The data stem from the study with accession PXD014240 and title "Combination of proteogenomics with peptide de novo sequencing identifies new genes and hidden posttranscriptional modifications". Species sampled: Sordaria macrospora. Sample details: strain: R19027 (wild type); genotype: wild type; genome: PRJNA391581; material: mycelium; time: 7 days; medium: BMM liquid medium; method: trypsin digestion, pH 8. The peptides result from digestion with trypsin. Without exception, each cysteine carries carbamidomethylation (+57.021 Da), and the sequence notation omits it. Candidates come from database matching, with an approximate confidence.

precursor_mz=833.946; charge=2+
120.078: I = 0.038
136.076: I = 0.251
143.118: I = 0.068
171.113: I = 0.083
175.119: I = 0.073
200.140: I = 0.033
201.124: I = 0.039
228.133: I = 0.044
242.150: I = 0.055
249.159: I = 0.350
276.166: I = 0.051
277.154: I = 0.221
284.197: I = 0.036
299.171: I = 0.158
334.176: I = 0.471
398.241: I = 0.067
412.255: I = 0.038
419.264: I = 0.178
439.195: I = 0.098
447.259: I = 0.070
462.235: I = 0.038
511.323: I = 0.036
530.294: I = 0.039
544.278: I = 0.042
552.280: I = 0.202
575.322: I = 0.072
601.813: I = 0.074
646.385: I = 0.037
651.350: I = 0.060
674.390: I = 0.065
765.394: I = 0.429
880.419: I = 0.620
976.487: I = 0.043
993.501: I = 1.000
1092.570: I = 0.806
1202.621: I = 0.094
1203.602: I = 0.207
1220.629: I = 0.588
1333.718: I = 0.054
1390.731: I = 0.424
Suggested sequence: YLGLQVLDNVIM(diox)TR (90%)
Modified residues: dioxidation on M12; Share of listed intensity explained: 96%; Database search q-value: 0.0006; Protein's organism: Sordaria macrospora; Residues whose order the peaks leave open: Y1-L2
Assignments:
m/z 993.501: y8
m/z 1092.570: y9
m/z 880.419: y7
m/z 1220.629: y10
m/z 334.176: b3
m/z 765.394: y6
m/z 1390.731: y12
m/z 249.159: a2
m/z 136.076: Y immonium
m/z 277.154: b2
m/z 1203.602: y10-NH3
m/z 552.280: y4
m/z 419.264: a4
m/z 299.171: int. GLQ
m/z 439.195: y3
m/z 1202.621: y10-H2O
m/z 171.113: int. LG
m/z 601.813: y10-H2O 2+
m/z 175.119: y1
m/z 575.322: b5
m/z 447.259: b4
m/z 143.118: int. LG-CO
m/z 398.241: int. GLQV
m/z 674.390: b6
m/z 651.350: y5
m/z 242.150: int. LQ
m/z 1333.718: y11
m/z 276.166: y2
m/z 228.133: int. QV
m/z 412.255: int. LGLQ
m/z 284.197: int. LGL
m/z 200.140: int. QV-CO